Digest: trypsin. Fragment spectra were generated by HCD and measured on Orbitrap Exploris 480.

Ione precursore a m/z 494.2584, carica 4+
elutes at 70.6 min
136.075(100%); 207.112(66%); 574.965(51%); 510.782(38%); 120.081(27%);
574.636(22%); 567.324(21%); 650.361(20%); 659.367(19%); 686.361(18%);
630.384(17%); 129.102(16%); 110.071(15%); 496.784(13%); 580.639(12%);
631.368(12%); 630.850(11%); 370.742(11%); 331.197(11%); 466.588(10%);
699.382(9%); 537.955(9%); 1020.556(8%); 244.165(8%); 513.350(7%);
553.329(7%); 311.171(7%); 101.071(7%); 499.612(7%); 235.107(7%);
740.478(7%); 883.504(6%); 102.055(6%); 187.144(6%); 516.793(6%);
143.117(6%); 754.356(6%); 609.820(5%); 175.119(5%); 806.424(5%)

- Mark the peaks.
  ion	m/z
y1	175.119
y4	513.350
y7	740.478
y7(2+)	370.742
y9(2+)	516.793
y11(2+)	630.850
y12(2+)	699.382
y12(3+)	466.588
y13(3+)	499.612
y14(2+)	806.424
y14(3+)	537.955
y15(3+)	580.639
b2	235.107
a2	207.112
immonium Q	101.071
immonium E	102.055
immonium H	110.071
immonium F	120.081
immonium Y	136.075

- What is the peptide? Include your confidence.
  SFQDVHDLYEGGIKLPR (99%)

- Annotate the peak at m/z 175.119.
  m/z 175.119 is identified as y1, representing the last residue (R), charge 1+.

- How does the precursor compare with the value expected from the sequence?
  By calculation the m/z is 494.2574, which means an error of +1.9 ppm.

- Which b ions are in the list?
  b2.